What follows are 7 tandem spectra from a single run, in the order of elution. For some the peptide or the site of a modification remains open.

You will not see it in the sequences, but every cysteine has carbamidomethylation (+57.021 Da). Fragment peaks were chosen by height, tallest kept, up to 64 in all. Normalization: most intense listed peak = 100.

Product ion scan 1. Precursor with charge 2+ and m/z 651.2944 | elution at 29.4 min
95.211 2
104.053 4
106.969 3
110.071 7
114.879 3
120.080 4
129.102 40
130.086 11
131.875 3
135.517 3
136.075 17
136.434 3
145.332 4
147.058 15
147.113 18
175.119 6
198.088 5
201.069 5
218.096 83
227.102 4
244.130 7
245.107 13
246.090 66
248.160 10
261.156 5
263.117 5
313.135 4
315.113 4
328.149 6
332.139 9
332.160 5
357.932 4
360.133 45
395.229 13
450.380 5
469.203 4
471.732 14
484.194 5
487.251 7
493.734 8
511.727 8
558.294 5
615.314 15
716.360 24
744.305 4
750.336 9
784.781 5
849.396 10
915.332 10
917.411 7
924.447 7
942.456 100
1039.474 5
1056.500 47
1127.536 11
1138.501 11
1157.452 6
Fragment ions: 147.113 y1, 248.160 y2, 395.229 y3, 558.294 y4, 615.314 y5, 716.360 y6, 942.456 y8, 471.732 y8++, 1056.500 y9, 1127.536 y10, 246.090 b2, 360.133 b3, 129.102 y1-H2O, 130.086 y1-NH3, 924.447 y8-H2O, 1039.474 y9-NH3, 147.058 a1, 218.096 a2, 332.139 a3, 227.102 int(PE), 328.149 int(PET), 104.053 M immonium, 120.080 F immonium, 136.075 Y immonium
Matches:
1. (+43.01)-MANPETGYFTK, 0.85
2. other, 0.15

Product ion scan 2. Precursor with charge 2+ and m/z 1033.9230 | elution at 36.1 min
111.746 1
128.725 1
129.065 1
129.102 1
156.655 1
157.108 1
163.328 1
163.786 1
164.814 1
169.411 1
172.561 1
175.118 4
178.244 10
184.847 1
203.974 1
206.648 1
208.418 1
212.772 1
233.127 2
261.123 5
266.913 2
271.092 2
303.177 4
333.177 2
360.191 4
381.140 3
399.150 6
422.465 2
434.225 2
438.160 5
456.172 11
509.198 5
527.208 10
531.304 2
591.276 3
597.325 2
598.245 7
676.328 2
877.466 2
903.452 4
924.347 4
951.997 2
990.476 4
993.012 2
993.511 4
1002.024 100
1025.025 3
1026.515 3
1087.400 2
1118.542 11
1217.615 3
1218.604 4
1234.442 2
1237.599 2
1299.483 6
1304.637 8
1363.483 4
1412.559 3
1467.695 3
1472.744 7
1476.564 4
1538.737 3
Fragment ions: 175.118 y1, 303.177 y3, 924.347 y9, 1087.400 y10, 1234.442 y11, 1363.483 y12, 1476.564 y13, 591.276 b6, 157.108 y1-H2O, 1299.483 y12-CH4SO
Matches:
1. SGSPYVIEM(+15.99)YGDM(+31.99)NGDGAR, 0.40
2. other, 0.60

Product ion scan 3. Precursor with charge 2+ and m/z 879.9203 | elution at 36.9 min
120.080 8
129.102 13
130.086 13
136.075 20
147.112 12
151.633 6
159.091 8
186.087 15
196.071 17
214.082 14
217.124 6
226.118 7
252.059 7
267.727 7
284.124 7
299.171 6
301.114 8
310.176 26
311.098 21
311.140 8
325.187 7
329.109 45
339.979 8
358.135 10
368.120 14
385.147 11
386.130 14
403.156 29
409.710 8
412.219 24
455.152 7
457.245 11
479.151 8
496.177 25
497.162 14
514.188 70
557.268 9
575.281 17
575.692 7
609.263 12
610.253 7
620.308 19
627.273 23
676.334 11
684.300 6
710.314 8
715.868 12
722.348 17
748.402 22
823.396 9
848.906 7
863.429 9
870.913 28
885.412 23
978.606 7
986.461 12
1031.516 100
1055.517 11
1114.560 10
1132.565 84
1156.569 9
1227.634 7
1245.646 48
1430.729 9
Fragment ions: 147.112 y1, 310.176 y2, 457.245 y3, 620.308 y4, 748.402 y5, 863.429 y6, 1031.516 y8, 1132.565 y9, 1245.646 y10, 1430.729 y12, 715.868 y12++, 214.082 b2, 329.109 b3, 386.130 b4, 514.188 b5, 627.273 b6, 129.102 y1-H2O, 130.086 y1-NH3, 1114.560 y9-H2O, 1227.634 y10-H2O, 196.071 b2-H2O, 311.098 b3-H2O, 368.120 b4-H2O, 496.177 b5-H2O, 497.162 b5-NH3, 609.263 b6-H2O, 710.314 b7-H2O, 186.087 a2, 301.114 a3, 358.135 a4, 870.913 prec-H2O++, 284.124 int(PAD), 299.171 int(GQI), 311.140 int(YF), 412.219 int(PADK), 575.281 int(PADKY), 722.348 int(PADKYF), 120.080 F immonium, 136.075 Y immonium
Matches:
1. (+42.01)-NGDGQITPADKYFYK, 0.55
2. other, 0.45

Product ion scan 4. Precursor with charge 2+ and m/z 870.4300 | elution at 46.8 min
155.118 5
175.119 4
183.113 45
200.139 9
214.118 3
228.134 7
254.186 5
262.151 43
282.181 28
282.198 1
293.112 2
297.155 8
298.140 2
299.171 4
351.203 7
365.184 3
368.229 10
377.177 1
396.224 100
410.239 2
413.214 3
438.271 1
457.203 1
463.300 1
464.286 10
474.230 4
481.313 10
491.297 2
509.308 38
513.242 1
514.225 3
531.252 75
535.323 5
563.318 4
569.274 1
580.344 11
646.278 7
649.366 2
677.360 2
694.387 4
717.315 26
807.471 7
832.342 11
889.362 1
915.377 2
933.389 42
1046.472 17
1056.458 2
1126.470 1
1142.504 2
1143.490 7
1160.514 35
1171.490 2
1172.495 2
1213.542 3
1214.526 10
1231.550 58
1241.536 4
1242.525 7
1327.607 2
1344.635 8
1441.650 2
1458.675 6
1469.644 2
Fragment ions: 175.119 y1, 262.151 y2, 377.177 y3, 474.230 y4, 531.252 y5, 646.278 y6, 717.315 y7, 832.342 y8, 933.389 y9, 1046.472 y10, 1160.514 y11, 1231.550 y12, 1344.635 y13, 1458.675 y14, 183.113 b2, 282.181 b3, 396.224 b4, 509.308 b5, 580.344 b6, 694.387 b7, 807.471 b8, 457.203 y4-NH3, 513.242 y5-H2O, 514.225 y5-NH3, 915.377 y9-H2O, 1142.504 y11-H2O, 1143.490 y11-NH3, 1213.542 y12-H2O, 1214.526 y12-NH3, 1327.607 y13-NH3, 1441.650 y14-NH3, 491.297 b5-H2O, 563.318 b6-NH3, 677.360 b7-NH3, 155.118 a2, 254.186 a3, 368.229 a4, 481.313 a5, 200.139 int(NI-CO), 214.118 int(VN), 228.134 int(NI), 299.171 int(NIA), 413.214 int(NIAN)
Matches:
1. (+26.02)-VGVNIANITDADGPDSR, 0.85
2. other, 0.15

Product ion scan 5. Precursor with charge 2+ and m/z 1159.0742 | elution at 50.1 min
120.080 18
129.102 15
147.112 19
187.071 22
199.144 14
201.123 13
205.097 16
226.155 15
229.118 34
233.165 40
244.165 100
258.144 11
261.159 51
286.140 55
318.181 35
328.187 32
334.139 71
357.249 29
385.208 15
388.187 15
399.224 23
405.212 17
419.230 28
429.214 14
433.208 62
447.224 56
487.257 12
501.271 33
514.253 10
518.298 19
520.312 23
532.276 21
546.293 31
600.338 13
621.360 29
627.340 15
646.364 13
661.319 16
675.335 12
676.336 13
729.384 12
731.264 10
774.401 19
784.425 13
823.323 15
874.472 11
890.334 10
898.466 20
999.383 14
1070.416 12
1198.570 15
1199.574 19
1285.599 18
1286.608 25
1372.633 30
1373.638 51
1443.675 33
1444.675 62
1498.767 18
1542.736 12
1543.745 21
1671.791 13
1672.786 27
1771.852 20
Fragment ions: 147.112 y1, 244.165 y2, 357.249 y3, 520.312 y4, 621.360 y5, 784.425 y6, 898.466 y7, 1199.574 y10, 1286.608 y11, 1373.638 y12, 1444.675 y13, 1543.745 y14, 1672.786 y15, 1771.852 y16, 261.159 b2, 318.181 b3, 447.224 b4, 546.293 b5, 774.401 b7, 129.102 y1-H2O, 226.155 y2-H2O, 429.214 b4-H2O, 233.165 a2, 419.230 a4, 518.298 a5, 187.071 int(GE), 199.144 int(VV), 201.123 int(EV-CO), 205.097 int(FG), 229.118 int(EV), 258.144 int(VAS), 286.140 int(GEV), 328.187 int(EVV), 334.139 int(FGE), 385.208 int(GEVV), 399.224 int(VEVA), 433.208 int(FGEV), 120.080 F immonium
Matches:
1. LFGEVVEVASSADDNYTYLPK, 0.90

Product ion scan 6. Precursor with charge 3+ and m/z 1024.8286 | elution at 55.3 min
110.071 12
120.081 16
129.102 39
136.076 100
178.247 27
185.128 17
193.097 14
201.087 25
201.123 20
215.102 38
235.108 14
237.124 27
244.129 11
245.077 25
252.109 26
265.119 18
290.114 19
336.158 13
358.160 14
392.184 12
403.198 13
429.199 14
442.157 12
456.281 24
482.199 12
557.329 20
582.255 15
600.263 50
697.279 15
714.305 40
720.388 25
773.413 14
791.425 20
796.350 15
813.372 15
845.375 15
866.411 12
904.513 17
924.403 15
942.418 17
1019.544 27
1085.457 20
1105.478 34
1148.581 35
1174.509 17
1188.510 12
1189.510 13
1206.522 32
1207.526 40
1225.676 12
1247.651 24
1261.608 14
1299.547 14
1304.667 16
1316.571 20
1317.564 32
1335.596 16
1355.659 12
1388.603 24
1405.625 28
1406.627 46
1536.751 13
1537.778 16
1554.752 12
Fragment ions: 600.263 y5, 714.305 y6, 813.372 y7, 942.418 y8, 1105.478 y9, 1206.522 y10, 1405.625 y12, 215.102 b2, 456.281 b4, 557.329 b5, 720.388 b6, 791.425 b7, 904.513 b8, 1019.544 b9, 1148.581 b10, 1247.651 b11, 1304.667 b12, 1554.752 b14, 201.087 y2-H2O, 582.255 y5-H2O, 697.279 y6-NH3, 796.350 y7-NH3, 924.403 y8-H2O, 1188.510 y10-H2O, 1189.510 y10-NH3, 1316.571 y11-H2O, 1317.564 y11-NH3, 1388.603 y12-NH3, 773.413 b7-H2O, 1536.751 b14-H2O, 185.128 int(AL), 201.123 int(SI), 235.108 int(YA), 237.124 int(TY-CO), 244.129 int(DK), 245.077 int(DE), 252.109 int(NH), 265.119 int(TY), 336.158 int(TYA), 358.160 int(LDE), 392.184 int(YEV), 429.199 int(ALDE), 110.071 H immonium, 136.076 Y immonium, 1207.526 y10 13C, 1406.627 y12 13C
Matches:
1. VDKLTYALDEVGYSIAQTYEVNHTE(+14.02)EA, 0.80
2. other, 0.20

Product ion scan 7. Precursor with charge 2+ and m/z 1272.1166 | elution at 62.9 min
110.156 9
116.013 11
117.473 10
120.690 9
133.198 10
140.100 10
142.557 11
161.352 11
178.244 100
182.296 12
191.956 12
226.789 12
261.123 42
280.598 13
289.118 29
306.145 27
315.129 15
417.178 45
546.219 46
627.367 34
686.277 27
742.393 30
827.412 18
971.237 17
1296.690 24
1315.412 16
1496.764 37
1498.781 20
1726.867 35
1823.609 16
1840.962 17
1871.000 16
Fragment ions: 627.367 y5, 742.393 y6, 1296.690 y11, 1496.764 y13, 1726.867 y15, 289.118 b2, 417.178 b3, 546.219 b4, 686.277 b6-H2O, 261.123 a2, 315.129 int(QEG)
Matches:
1. (+26.02)-DFQEGTLTEAEAQELIDHIVMK, 0.40
2. other, 0.60

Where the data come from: The sample is from Prevotella intermedia ATCC 25611 = DSM 20706. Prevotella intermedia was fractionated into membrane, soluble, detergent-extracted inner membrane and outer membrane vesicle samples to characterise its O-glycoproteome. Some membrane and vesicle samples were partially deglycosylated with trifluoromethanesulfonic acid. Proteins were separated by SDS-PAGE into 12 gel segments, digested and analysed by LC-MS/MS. Sample details: strain: ATCC 25611. Protein digestion was performed with trypsin. Mass spectrometer used: Orbitrap Fusion Lumos.